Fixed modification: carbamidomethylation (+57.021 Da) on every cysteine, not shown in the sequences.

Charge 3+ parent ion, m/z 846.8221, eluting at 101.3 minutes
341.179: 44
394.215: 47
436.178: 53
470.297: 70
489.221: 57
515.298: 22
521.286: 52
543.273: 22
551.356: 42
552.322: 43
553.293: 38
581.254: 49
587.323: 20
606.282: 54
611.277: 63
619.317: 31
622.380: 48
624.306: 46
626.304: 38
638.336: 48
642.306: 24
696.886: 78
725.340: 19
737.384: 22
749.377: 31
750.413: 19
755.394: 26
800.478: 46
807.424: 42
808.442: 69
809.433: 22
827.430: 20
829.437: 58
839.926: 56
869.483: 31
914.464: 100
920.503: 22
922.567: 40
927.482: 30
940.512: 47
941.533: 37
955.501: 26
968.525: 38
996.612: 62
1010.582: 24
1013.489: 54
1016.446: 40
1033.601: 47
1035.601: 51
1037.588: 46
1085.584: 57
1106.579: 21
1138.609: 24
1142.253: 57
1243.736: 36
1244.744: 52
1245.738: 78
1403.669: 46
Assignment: GVVLTPDGTTVALAPLLLGIEYGLR
Confidence: high
Mods: none; Formula: C117H196N28O34; Calculated monoisotopic mass: 2537.4469 Da; Mass error: -0.9 ppm; Residues the ladder does not order: G1-T5, P6-A14, P15-L16, I20-R25
Labelled peaks:
ion	m/z
y11+2i	1245.74
b5	470.30
y11+i	1244.74
y11(2+)	622.38
y9	1033.60
y7	807.42
y11	1243.74
y5-18	619.32
y8	920.50
y6	750.41

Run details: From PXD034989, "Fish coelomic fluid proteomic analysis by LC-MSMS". Proteolysis: trypsin. Data acquired on timsTOF Pro.